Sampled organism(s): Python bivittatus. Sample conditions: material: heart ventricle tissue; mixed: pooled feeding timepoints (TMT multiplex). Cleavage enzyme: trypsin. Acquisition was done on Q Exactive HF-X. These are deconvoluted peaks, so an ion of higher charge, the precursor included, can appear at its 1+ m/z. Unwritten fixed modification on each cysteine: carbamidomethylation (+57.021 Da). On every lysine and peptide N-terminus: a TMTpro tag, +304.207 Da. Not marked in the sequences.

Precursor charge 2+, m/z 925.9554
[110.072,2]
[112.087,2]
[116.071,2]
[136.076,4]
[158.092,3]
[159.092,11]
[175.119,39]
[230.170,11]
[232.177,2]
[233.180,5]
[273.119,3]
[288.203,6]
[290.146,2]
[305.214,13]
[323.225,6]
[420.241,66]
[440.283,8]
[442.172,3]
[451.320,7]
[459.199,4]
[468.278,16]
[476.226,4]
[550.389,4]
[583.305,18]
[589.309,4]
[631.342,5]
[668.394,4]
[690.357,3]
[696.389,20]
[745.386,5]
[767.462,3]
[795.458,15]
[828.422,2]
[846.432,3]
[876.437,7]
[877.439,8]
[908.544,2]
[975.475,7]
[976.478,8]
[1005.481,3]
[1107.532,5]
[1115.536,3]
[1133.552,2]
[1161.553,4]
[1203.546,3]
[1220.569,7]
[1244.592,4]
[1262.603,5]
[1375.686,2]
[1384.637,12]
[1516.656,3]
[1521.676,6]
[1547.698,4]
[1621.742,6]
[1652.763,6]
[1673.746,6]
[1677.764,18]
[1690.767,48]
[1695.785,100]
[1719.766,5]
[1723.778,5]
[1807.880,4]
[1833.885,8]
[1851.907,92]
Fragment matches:
  175.119 y1
  290.146 y2
  476.226 y3
  589.309 y4
  690.357 y5
  876.437 y6
  1005.481 y7
  1220.569 y9
  468.278 b1
  631.342 b2
  745.386 b3
  846.432 b4
  975.475 b5
  1161.553 b6
  1262.603 b7
  1375.686 b8
  158.092 y1-NH3
  273.119 y2-NH3
  459.199 y3-NH3
  1203.546 y9-NH3
  828.422 b4-H2O
  1244.592 b7-H2O
  440.283 a1
  1133.552 a6
  112.087 imm. R-NH3
  136.076 imm. Y
  159.092 imm. W
  305.214 intact tag
  976.478 b5 isotope
Possible peptides:
  YYNTEWTLWDR | 0.99
Modifications: only the fixed ones
Theoretical neutral mass: 1849.8960 Da
Share of listed intensity explained: 26%
Bonds covered: 10 of 10
From protein: E1 ubiquitin-activating enzyme (UBA1, A0A9F5IFX0)
Location: 948-958
Observed mass: 1849.896 Da
Residues the ladder does not order: none